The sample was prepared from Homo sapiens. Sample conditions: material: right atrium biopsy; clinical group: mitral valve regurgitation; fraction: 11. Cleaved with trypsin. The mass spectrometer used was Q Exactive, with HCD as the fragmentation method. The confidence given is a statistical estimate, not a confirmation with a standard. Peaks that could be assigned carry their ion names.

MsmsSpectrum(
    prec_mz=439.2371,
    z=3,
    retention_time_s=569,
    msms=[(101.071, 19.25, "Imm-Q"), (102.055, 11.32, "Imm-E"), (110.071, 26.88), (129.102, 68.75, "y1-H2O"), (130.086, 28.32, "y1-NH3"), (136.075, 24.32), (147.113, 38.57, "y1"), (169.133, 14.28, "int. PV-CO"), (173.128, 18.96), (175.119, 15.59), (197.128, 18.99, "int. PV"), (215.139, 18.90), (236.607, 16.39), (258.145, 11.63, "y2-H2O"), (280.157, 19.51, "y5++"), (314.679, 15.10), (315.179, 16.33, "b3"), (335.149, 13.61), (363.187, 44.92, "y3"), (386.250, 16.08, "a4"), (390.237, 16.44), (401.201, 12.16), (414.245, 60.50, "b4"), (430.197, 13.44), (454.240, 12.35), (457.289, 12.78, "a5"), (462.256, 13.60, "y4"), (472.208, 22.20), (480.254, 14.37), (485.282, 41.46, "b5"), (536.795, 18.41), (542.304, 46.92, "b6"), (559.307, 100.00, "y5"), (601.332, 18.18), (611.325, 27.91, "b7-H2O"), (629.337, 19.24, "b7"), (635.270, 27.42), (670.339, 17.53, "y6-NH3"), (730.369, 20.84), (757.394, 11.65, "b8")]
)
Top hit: RTGVAGSQPVSEK
Conf.: 0.99
Competing matches: -
PTMs: none
Monoisotopic mass: 1314.6892 Da
Precursor error: +0.2 ppm
Intensity explained: 67%
Bond coverage: 9 of 12
Protein match: Vesicle transport protein USE1 (USE1, Q9NZ43)
Protein's organism: Homo sapiens
Neutral mass: 1314.689 Da
Stretches of unproven order: R1-G3, S11-E12